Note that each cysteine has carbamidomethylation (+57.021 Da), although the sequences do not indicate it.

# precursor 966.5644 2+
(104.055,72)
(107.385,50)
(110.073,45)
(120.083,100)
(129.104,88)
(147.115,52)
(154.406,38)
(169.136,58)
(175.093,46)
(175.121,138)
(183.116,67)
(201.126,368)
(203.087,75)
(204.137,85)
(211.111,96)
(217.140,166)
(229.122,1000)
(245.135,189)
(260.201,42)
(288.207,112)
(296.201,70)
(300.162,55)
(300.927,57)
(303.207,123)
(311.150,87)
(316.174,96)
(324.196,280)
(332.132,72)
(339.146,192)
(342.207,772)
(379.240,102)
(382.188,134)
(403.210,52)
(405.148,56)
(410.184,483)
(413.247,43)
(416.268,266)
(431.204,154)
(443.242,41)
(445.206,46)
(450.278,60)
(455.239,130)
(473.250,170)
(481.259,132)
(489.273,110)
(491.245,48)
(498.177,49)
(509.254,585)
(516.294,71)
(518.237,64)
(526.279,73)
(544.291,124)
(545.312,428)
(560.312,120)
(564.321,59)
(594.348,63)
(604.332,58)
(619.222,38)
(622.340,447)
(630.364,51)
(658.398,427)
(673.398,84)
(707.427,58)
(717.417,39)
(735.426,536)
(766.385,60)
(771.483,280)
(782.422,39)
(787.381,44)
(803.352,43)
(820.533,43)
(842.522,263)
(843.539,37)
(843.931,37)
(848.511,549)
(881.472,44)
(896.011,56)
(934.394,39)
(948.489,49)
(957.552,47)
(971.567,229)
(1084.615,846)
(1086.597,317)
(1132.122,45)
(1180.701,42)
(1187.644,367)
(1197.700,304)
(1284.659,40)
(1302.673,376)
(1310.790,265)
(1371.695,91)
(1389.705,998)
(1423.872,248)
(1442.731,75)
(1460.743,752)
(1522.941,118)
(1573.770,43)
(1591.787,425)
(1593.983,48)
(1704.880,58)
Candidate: SGGHAVLLLPSNILAGEVGK
Estimated confidence: 0.99
Modifications: none | Formula: C86H146N24O26 | Mass error: +15.6 ppm | Explained intensity: 35% | Backbone bonds with an ion: 12 of 19 | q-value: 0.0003 | From protein: Class I SAM-dependent methyltransferase (BTBSAS_10280, A0A1D2LXR1) | Organism: Brochothrix thermosphacta | Observed mass: 1931.114 Da
Assignments:
110.073: H immonium
129.104: y1-H2O
147.115: y1
204.137: y2
303.207: y3
311.150: a4
339.146: b4
382.188: a5
410.184: b5
481.259: a6
489.273: y5
491.245: b6-H2O
509.254: b6
560.312: y6
594.348: a7
604.332: b7-H2O
622.340: b7
630.364: b13^2
673.398: y7
707.427: a8
717.417: b8-H2O
735.426: b8
848.511: b9
957.552: prec-H2O^2
1084.615: y11
1197.700: y12
1310.790: y13
1423.872: y14
1522.941: y15
1593.983: y16

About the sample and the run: Digestion was done with trypsin. The instrument in this experiment was Q Exactive HF-X; ions were fragmented by HCD.